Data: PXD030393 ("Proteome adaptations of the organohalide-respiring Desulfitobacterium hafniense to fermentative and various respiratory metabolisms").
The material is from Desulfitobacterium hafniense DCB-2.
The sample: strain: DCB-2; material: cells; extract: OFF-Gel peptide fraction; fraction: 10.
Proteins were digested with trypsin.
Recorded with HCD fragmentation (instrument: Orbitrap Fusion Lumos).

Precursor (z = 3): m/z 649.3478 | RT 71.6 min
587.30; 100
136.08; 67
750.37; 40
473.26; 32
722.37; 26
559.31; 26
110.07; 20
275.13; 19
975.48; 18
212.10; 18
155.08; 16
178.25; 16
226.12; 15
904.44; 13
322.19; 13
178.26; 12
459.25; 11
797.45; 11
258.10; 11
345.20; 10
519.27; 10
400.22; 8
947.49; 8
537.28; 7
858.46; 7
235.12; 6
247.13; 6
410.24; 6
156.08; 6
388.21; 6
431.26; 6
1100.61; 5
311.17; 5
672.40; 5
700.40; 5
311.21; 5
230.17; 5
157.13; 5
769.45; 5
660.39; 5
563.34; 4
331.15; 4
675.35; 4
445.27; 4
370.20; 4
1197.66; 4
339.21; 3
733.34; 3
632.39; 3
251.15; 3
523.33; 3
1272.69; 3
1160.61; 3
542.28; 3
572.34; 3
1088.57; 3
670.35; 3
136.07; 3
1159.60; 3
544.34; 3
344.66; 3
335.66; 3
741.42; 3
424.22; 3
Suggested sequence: (tmt)-DQNYPGAIAIHHPNVA
Confidence in the match: 99%
Formula: C84[13C]4H133N24[15N]O25
Calculated mass: 1945.0009 Da
Precursor error: +10.6 ppm
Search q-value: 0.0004
Annotated peaks: 587.30 [b_3], 136.08 [imm. Y], 750.37 [b_4], 473.26 [b_2], 722.37 [a_4], 559.31 [a_3], 110.07 [imm. H], 275.13 [internal-HH], 975.48 [b_7], 212.10 [internal-PN], 155.08 [internal-PG], 226.12 [internal-PGA], 904.44 [b_6], 322.19 [internal-AIH], 459.25 [internal-AIHH], 345.20 [b_1], 400.22 [y_4], 947.49 [a_7], 537.28 [y_5], 858.46 [y_8], 235.12 [internal-HP], 247.13 [internal-HH-CO], 410.24 [internal-PGAIA], 388.21 [internal-IHH], 311.17 [internal-PNV], 230.17 [intact tag], 445.27 [a_2], 339.21 [internal-PGAI], 733.34 [b_4-NH3], 251.15 [internal-IH], 523.33 [internal-PGAIAI], 1272.69 [b_10], 1160.61 [b_9 iso1], 1088.57 [b_8], 1159.60 [b_9]